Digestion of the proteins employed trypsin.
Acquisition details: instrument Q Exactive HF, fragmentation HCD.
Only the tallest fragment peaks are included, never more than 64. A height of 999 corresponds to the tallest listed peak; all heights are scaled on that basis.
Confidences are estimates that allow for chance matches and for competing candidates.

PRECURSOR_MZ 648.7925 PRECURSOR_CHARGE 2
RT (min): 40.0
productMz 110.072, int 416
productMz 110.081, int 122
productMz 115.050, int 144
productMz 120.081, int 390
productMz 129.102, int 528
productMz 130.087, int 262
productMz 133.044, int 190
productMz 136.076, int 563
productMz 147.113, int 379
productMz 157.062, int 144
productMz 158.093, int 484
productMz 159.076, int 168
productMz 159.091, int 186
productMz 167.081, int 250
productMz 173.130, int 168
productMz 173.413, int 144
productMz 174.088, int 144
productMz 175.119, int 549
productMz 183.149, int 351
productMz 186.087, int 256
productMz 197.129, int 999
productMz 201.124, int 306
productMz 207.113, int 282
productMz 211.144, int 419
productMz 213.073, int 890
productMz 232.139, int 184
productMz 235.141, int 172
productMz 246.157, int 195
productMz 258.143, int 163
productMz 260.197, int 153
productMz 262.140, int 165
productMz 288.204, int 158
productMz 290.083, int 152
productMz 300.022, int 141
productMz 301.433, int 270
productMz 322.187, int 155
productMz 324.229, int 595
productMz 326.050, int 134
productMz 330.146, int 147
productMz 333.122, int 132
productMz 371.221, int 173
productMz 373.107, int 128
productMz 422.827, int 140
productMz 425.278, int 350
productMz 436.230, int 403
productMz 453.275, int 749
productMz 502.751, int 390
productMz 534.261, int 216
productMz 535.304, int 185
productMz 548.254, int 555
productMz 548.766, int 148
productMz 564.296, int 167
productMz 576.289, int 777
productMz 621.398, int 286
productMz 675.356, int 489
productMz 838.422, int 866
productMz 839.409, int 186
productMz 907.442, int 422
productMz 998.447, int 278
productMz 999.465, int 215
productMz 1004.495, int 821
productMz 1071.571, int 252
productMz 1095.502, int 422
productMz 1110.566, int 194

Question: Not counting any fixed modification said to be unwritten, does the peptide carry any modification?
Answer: Yes. Present: carbamidomethylation on C4.

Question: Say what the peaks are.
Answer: {"y1": 175.119, "y2": 232.139, "y5": 576.289, "y6": 675.356, "y7": 838.422, "y8": 998.447, "y9": 1095.502, "y9++": 548.254, "y1-NH3": 158.093, "a2": 174.088, "int VTG": 258.143, "imm. C(cam)": 133.044, "imm. Y": 136.076, "imm. W": 159.091}

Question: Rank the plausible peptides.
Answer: NSPC[+57.0215]YVTGWGR (confident)